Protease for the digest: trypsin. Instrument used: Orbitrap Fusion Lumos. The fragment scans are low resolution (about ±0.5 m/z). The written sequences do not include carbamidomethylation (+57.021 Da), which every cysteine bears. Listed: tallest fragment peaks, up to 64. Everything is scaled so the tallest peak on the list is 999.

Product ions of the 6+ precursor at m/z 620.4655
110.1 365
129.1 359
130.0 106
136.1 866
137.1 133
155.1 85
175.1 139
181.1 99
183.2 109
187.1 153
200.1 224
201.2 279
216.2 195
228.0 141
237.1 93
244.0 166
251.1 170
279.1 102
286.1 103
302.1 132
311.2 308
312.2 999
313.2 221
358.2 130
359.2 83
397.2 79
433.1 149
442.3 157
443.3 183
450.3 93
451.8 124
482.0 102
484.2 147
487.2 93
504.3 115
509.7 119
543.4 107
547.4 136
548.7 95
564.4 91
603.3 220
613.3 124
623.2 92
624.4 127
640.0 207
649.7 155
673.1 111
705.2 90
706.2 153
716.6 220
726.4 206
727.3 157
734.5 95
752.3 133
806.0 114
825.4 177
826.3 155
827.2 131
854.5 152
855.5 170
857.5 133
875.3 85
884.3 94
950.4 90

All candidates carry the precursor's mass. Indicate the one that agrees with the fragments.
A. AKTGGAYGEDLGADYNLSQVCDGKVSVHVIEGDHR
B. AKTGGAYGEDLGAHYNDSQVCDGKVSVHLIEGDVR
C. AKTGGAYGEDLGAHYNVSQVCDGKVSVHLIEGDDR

A, that is, AKTGGAYGEDLGADYNLSQVCDGKVSVHVIEGDHR. Looking at matched b and y ions, we get 18 for A, 11 for B and 11 for C.

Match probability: 99%
Marked peaks:
imm(H) 110.1
imm(Y) 136.1
y1 175.1
b2 200.1
y2 312.2
b4 358.2
b5-H2O 397.2
y4 484.2
y5 613.3
y11 2+ 624.4
y6 726.4
y7 825.4
b10 950.4